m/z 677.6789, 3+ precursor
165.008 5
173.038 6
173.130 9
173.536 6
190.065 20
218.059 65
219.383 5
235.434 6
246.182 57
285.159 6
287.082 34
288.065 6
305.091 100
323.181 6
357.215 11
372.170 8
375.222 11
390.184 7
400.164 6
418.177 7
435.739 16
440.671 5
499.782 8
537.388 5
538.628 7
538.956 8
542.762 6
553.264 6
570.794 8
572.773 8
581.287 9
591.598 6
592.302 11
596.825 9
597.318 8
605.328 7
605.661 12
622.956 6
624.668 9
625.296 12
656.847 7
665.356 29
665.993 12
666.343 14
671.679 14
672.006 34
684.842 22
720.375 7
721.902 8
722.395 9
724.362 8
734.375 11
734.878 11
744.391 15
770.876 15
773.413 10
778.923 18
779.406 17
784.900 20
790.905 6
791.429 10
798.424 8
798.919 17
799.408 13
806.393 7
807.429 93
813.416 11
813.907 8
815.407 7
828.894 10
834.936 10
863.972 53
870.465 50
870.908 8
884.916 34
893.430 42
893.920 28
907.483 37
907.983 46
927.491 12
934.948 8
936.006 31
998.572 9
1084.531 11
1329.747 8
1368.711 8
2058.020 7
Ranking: {"C[Carbamidomethyl]GSLGNIHH[Carbamidomethyl]KPGGGQVEVK": "more likely than not", "C[Carbamidomethyl]GSLGNIH[Carbamidomethyl]HKPGGGQVEVK": "less likely"}
Protein match: Microtubule-associated protein tau (MAPT, P10636) | Residues: 639-657 | Protein's organism: Homo sapiens | Neutral mass: 2030.015 Da
Fragment ions under the best match: a2+ at 190.07, b2+ at 218.06, y2+ at 246.18, b3-H2O+ at 287.08, b3+ at 305.09, H[Carbamidomethyl]K internal at 323.18, y3-H2O+ at 357.22, y3+ at 375.22, a4+ at 390.18, b4-H2O+ at 400.16, b4+ at 418.18, y9++ at 435.74, y10++ at 499.78, b10-NH3++ at 572.77, b10++ at 581.29, y11++ at 596.83, y17+++ at 605.33, y17+++ iso1 at 605.66, y12-NH3++ at 656.85, y12++ at 665.36, parent-H2O+++ at 671.68, parent-NH3+++ at 672.01, y13++ at 721.90, y8+ at 773.41, y14++ at 778.92, y15-H2O++ at 798.42, y15-NH3++ at 798.92, y15++ at 807.43, b16++ at 828.89, y16++ at 863.97, y9+ at 870.47, b17-NH3++ at 884.92, b17++ at 893.43, y17++ at 907.48, y17++ iso1 at 907.98, y18-NH3++ at 927.49, y18++ at 936.01, y10+ at 998.57

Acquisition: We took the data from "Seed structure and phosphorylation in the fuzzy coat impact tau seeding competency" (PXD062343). The specimen is from Homo sapiens. The study asks how tau filament core structure and phosphorylation of the disordered fuzzy coat affect tau seeding in primary neurons and mice. For the proteomics part, tau was phosphorylated in vitro with single kinases (CK1 delta, GSK3 beta, SAPK4) or a combination of all three. Excised gel bands were analysed by LC-MS/MS to map phosphorylation sites against untreated tau, with one run per treatment. The sample: treatment: SAPK4 (MAPK13) kinase. Cleavage enzyme: trypsin. Mass spectrometer Orbitrap Exploris 480, fragmentation HCD.